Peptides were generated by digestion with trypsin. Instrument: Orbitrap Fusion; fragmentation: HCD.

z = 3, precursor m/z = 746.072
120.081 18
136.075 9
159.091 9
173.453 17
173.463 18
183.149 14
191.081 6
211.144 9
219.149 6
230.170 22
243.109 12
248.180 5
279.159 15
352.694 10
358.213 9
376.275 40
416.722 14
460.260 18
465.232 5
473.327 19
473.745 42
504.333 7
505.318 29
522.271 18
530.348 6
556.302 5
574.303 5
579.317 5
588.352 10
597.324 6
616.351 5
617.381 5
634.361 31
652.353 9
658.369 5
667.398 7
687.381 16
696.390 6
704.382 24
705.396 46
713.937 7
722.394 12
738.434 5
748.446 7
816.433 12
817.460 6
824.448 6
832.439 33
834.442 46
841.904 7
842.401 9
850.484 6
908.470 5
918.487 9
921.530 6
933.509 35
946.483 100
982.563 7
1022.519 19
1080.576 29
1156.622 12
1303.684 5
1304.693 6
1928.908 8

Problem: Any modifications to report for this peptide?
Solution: Yes: a TMT 6/10/11-plex tag on the N-terminus and a TMT 6/10/11-plex tag on K15.

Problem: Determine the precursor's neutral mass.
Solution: 2235.194 Da, obtained as 3 × (m/z − 1.00728).

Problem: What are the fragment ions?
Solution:
m/z 120.08: imm. F
m/z 183.15: int. PL-CO
m/z 211.14: int. PL
m/z 230.17: whole tag
m/z 243.11: int. QN
m/z 358.21: int. PLF
m/z 376.28: y1
m/z 460.26: b2
m/z 505.32: y2
m/z 616.35: y3-H2O
m/z 634.36: y3
m/z 687.38: y4-H2O
m/z 704.38: b4
m/z 705.40: y4
m/z 816.43: y5-H2O
m/z 832.44: b5
m/z 834.44: y5
m/z 918.49: a6
m/z 933.51: y6
m/z 946.48: b6
m/z 1080.58: y7
m/z 1156.62: b8
m/z 1303.68: b9
m/z 1304.69: b9 13C

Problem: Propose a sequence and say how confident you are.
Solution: {"(+229.16)-ETPFQNPLFVEAEEK(+229.16)": "99%"}

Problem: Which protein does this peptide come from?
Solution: Arrestin domain-containing protein 5 (ARRDC5, A6NEK1), residues 163 to 177.

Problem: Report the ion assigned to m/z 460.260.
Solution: The ion observed at m/z 460.260 is b2. It represents the first 2 residues (ET), charge 1+.